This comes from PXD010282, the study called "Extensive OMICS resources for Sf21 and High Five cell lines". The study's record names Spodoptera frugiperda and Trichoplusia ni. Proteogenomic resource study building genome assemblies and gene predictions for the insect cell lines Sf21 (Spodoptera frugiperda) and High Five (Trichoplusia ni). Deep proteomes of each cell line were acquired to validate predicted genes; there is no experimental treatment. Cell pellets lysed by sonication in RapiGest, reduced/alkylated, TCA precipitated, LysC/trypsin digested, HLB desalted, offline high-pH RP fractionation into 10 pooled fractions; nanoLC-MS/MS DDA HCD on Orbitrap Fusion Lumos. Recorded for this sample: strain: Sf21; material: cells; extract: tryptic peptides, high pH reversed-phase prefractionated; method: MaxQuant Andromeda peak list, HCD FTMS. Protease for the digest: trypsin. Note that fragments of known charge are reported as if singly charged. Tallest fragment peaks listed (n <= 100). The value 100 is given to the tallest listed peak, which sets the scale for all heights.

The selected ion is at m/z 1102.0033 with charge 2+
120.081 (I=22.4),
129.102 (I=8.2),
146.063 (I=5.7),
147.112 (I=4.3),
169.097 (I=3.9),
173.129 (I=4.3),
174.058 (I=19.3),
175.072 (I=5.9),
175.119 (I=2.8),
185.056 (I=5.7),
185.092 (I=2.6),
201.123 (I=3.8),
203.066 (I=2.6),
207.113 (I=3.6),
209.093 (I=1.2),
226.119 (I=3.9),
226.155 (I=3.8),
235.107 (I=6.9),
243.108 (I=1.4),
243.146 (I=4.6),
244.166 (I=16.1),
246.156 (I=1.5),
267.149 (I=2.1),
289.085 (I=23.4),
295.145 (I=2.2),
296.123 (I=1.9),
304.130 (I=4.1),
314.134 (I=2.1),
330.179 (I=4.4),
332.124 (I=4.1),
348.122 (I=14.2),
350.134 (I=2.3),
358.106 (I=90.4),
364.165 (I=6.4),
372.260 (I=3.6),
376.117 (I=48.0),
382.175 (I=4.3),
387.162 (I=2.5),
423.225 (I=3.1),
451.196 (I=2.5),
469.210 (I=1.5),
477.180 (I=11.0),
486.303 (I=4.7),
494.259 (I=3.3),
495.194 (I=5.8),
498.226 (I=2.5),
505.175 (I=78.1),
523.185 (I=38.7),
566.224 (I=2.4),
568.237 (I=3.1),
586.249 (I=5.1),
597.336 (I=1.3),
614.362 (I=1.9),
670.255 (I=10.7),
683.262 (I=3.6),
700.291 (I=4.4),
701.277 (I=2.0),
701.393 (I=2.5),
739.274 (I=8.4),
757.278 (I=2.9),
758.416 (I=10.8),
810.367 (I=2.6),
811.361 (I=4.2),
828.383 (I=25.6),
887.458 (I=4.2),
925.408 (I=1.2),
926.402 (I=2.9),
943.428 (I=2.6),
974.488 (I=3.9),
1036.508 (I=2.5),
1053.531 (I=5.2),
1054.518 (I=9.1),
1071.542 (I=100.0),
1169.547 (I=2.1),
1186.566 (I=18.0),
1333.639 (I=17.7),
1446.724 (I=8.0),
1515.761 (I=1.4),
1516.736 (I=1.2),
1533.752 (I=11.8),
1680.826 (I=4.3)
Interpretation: (+42.01)-MDSFFSLFDPSEGSQNKPK
Assignment confidence: 0.99
Mods: acetylation on the N-terminus
Chemical formula: C98H143N23O33S
Monoisotopic mass: 2201.9939 Da
Mass error: -0.9 ppm
Matched intensity: 87%
Bond coverage: 18 of 18
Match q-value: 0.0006
Measured neutral mass: 2201.992 Da
Identified fragments:
ion	m/z
y10	1071.542
b3-18	358.106
b4-18	505.175
b3	376.117
b4	523.185
b2	289.085
immonium F	120.081
b1	174.058
y11	1186.566
y12	1333.639
y2	244.166
a3	348.122
y14	1533.752
y7	758.416
b5	670.255
y10-17	1054.518
b6-18	739.274
y1-18	129.102
y13	1446.724
SF internal	235.107
SFF-18 internal	364.165
DS-28 internal	175.072
a4	495.194
a1	146.063
DS-18 internal	185.056
y10-18	1053.531
PSEGSQ internal	586.249
y4	486.303
NK internal	243.146
SFF internal	382.175
SL-28 internal	173.129
y1	147.112
y15	1680.826
y8	887.458
DSF-18 internal	332.124
y9	974.488
SL internal	201.123
y2-18	226.155
SF-28 internal	207.113
y3	372.260
b6	757.278
DS internal	203.066
PS internal	185.092
y6	701.393
GSQN internal	387.162
DSF internal	350.134
FF internal	295.145
FF-28 internal	267.149
y11-17	1169.547
PSE internal	314.134
PSE-18 internal	296.123
y5	614.362
SFFS internal	469.210
QN internal	243.108
y5-17	597.336
y14-17	1516.736